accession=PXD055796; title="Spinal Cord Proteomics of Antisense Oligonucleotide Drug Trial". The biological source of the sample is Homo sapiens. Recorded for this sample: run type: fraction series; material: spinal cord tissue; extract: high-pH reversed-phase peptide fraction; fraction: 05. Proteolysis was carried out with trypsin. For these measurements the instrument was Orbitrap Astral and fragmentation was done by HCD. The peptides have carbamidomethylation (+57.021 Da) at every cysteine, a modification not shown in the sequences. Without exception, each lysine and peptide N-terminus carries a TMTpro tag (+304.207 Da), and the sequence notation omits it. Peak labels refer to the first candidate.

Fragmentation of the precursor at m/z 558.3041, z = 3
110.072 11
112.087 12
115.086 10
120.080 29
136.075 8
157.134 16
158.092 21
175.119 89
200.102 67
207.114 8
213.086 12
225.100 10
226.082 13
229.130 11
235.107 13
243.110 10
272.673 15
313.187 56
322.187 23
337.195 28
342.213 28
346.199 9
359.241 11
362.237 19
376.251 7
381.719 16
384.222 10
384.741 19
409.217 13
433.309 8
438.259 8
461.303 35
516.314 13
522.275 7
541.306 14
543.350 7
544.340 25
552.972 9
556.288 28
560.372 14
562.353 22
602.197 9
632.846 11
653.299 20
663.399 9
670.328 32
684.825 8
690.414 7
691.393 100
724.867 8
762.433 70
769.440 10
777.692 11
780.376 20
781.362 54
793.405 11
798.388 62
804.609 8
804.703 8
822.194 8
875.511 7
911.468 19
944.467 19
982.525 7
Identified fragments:
ion	m/z
R-NH3 immonium	112.09
F immonium	120.08
y1-NH3	158.09
y1	175.12
internal FS-CO	207.11
internal FS	235.11
internal QN	243.11
internal AIQ	313.19
y2	322.19
b1	362.24
y3	409.22
a2	433.31
b2	461.30
b3-H2O	544.34
y4	556.29
b3	562.35
y5-NH3	653.30
a4	663.40
y5	670.33
b4	691.39
b5	762.43
y6-H2O	780.38
y6-NH3	781.36
y6	798.39
b6	875.51
y7	911.47
y8	982.53
Interpretation: GVTEAIQNFSFR (confidence 99%)
Mods: only the fixed ones; Theoretical neutral mass: 1671.8905 Da; Precursor mass error: -0.0 ppm; Intensity explained: 62%; Bonds covered: 11 of 11; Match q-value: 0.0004; Protein match: CLIP-associating protein 2 (CLASP2, O75122); Protein positions: 943-954; Species: Homo sapiens; Precursor neutral mass: 1671.890 Da; Residues the ladder does not order: none